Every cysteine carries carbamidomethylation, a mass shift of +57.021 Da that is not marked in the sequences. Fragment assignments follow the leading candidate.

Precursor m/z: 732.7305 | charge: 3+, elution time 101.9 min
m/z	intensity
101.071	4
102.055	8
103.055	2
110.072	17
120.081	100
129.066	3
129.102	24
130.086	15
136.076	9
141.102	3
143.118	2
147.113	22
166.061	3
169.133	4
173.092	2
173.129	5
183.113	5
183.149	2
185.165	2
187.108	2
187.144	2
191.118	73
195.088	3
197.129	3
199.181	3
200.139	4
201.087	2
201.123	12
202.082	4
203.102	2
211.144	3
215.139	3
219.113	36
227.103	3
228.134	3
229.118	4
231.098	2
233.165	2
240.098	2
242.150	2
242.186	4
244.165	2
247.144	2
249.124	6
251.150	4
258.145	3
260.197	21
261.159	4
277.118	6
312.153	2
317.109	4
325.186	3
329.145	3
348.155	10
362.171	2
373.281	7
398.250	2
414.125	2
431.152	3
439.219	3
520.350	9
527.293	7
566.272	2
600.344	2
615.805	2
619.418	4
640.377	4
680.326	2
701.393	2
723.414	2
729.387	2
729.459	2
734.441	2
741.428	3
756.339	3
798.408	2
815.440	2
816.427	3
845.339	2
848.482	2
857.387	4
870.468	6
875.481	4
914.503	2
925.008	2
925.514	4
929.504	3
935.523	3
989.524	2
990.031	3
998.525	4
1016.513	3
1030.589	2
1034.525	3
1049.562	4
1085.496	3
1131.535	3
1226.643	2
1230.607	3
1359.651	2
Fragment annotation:
- 102.055: imm(E)
- 120.081: imm(F)
- 129.102: y1-H2O
- 130.086: y1-NH3
- 147.113: y1
- 173.092: int. TA
- 173.129: int. VT-CO
- 183.113: int. VT-H2O
- 187.144: y3++
- 191.118: a2
- 200.139: int. LN-CO
- 201.123: int. VT
- 202.082: int. NS
- 219.113: b2
- 228.134: int. LN
- 229.118: int. EV
- 233.165: int. FI-CO
- 242.186: y2-H2O
- 247.144: int. VF
- 249.124: int. FE-CO
- 260.197: y2
- 261.159: int. FI
- 277.118: int. FE
- 317.109: int. SND
- 329.145: int. NDV
- 348.155: b3
- 362.171: int. DVF
- 373.281: y3
- 431.152: int. NSND
- 520.350: y4
- 619.418: y5
- 734.441: y6
- 848.482: y7
- 875.481: y16++
- 925.008: y17++
- 925.514: y17++ 13C
- 935.523: y8
- 989.524: y18++
- 990.031: y18++ 13C
- 1016.513: b10-H2O
- 1034.525: b10
- 1049.562: y9
Rank 1: AFEVTARATSLNSNDVFILK
Est. probability: 0.99
Modified residues: none | Monoisotopic mass: 2195.1586 Da | Cleavages seen: 13 of 19 | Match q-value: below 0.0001 | Source protein: Villin-1 (Vil1, Q62468) | Position in protein: 530-549

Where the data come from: In terms of species, the sample is from Mus musculus. The study measures protein turnover and expression of intestinal epithelial cell proteins in mice by in vivo stable isotope labelling over time. Five intestinal segments are compared, and germ-free mice are compared with conventionally raised mice. Sample conditions: fraction: SAX fraction pH 3. Proteolytic enzyme: trypsin. Fragmented using HCD.